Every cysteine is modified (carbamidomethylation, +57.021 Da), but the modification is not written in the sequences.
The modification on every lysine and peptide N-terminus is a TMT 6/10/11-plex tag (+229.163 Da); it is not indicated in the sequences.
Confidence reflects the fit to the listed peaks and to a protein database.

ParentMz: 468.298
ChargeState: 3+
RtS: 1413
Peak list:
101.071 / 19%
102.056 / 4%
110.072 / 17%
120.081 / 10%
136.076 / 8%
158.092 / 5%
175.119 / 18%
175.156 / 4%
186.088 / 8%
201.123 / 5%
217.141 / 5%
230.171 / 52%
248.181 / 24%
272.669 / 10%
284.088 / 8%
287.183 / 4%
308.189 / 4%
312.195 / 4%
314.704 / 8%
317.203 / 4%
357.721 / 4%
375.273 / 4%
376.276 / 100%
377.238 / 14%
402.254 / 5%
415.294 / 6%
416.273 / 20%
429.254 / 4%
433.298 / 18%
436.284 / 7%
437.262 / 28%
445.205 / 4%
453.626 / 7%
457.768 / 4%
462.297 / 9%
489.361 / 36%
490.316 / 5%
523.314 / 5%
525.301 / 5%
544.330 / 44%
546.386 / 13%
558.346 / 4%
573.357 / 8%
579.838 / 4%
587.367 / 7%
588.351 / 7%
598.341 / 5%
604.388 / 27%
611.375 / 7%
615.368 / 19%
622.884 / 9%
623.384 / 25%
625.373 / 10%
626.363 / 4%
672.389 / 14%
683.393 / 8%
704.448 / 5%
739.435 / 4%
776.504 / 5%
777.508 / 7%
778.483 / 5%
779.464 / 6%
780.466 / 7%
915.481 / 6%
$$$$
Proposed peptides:
1) RLEAGTGLK 0.99
Mods: only the fixed ones; Formula: C56[13C]8H113N15[15N]2O17; Intensity explained: 32%; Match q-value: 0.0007; Species: Rattus norvegicus
Fragment ions: E immonium = 102.056 | tag ion = 230.171 | b3²⁺ = 314.704 | y1 = 376.276 | b6²⁺ = 429.254 | b7²⁺ = 457.768 | precursor-H2O³⁺ = 462.297 | y2 = 489.361 | y3 = 546.386 | b3-NH3 = 611.375 | y5 = 704.448 | b5-NH3 = 739.435

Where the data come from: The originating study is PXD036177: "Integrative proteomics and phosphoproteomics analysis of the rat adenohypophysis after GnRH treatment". Organism: Rattus norvegicus. Experimental condition: material: adenohypophysis; multiplexed conditions: negative control and GnRH (gonadorelin) treated. The protein sample was treated with trypsin for digestion. Peptides were fragmented with HCD and the spectra were recorded on Q Exactive HF.